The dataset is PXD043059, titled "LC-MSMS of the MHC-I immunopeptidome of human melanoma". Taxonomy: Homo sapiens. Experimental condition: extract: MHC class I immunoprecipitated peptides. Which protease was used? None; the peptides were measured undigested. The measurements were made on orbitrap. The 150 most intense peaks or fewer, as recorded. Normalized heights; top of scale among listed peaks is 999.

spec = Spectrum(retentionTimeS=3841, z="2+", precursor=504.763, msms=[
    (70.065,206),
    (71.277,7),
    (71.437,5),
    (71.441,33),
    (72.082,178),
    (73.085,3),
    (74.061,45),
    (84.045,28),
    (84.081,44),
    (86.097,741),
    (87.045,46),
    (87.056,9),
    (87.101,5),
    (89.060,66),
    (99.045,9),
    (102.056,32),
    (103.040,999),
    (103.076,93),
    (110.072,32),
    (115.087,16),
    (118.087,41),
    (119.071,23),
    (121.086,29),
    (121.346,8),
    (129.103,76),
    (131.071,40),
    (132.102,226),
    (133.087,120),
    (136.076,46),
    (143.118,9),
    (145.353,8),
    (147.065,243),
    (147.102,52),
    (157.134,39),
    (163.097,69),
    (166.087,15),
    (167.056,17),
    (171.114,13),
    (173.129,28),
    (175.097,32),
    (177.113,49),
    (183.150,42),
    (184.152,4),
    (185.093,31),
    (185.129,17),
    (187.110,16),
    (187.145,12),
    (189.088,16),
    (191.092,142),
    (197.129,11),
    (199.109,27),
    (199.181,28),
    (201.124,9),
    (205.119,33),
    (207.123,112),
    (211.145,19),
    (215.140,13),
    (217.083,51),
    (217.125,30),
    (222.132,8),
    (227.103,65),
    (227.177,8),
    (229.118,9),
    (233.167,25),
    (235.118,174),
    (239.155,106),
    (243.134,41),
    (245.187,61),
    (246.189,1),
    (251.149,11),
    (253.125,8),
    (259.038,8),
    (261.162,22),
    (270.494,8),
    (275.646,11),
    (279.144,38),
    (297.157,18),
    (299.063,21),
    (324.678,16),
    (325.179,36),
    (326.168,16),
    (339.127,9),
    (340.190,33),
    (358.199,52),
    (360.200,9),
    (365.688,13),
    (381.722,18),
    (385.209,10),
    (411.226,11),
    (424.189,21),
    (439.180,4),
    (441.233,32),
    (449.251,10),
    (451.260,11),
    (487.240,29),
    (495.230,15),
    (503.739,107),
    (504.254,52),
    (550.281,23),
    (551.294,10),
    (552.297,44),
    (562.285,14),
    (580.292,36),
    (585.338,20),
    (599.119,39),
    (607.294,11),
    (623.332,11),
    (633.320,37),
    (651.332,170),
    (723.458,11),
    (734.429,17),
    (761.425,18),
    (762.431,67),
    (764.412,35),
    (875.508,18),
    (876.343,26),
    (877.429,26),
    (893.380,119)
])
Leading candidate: TPIHMAPEL
Confidence: 0.70
Could also be: YM[Oxidation]RIAPEL (0.20)
The evidence is split between these peptides.
Measured neutral mass: 1007.511 Da
Labelled peaks for the leading candidate: P immonium (70.065), a(1)+ (74.061), E-H2O immonium (84.045), L/I immonium (86.097), L/I immonium iso1 (87.101), E immonium (102.056), H immonium (110.072), y(1)+ (132.102), a(2)+ (171.114), b(2)+ (199.109), y(2)-H2O+ (243.134), b(6)++ (326.168), y(3)-H2O+ (340.190), y(3)+ (358.199), b(7)-H2O++ (365.688), y(4)-H2O+ (411.226), b(4)+ (449.251), internal PIHMA (550.281), a(5)+ (552.297), b(5)-H2O+ (562.285), b(5)+ (580.292), a(6)+ (623.332), b(6)-H2O+ (633.320), b(6)+ (651.332), b(8)+ (877.429)